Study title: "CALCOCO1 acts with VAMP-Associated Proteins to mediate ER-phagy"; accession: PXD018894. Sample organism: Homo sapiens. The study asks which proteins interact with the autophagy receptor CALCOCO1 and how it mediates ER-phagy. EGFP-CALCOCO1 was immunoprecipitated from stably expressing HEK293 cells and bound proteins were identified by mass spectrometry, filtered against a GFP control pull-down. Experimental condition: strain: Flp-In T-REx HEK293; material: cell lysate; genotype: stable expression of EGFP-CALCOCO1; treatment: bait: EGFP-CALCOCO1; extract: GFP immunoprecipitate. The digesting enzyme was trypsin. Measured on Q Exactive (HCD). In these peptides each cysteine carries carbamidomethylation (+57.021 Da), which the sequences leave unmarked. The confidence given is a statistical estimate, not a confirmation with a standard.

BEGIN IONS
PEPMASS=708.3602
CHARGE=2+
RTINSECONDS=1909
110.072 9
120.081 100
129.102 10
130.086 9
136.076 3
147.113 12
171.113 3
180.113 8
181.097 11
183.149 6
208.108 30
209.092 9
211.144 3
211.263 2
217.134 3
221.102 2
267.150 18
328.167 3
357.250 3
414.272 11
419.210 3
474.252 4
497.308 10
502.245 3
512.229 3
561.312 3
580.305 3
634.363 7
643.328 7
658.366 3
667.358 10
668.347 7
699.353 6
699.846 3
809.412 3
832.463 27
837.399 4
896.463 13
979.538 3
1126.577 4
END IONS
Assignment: QPFFPTHM(ox)GPIK, probability 90%
Modified residues: oxidation on M8 | Intensity explained: 73% | Bond coverage: 5 of 11 | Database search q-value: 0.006 | Residues whose order the peaks leave open: Q1-F4, P5-H7, P10-I11
Peak identities: y(1) +K (147.11) | y(3) +PI (357.25) | y(4) +G (414.27) | y(5) +M(ox) (561.31) | y(8) +PTH (896.46) | y(1)-H2O (129.10) | y(1)-NH3 (130.09) | y(5)-CH4SO (497.31) | y(8)-CH4SO (832.46) | y(9)-CH4SO (979.54) | b(2)-H2O (208.11) | b(2)-NH3 (209.09) | b(4)-H2O (502.25) | b(7)-H2O (837.40) | b(7)-H2O++ (419.21) | p-H2O++ (699.35) | p-NH3++ (699.85) | int. PI-CO (183.15) | int. PI (211.14) | Imm-H (110.07) | Imm-F (120.08)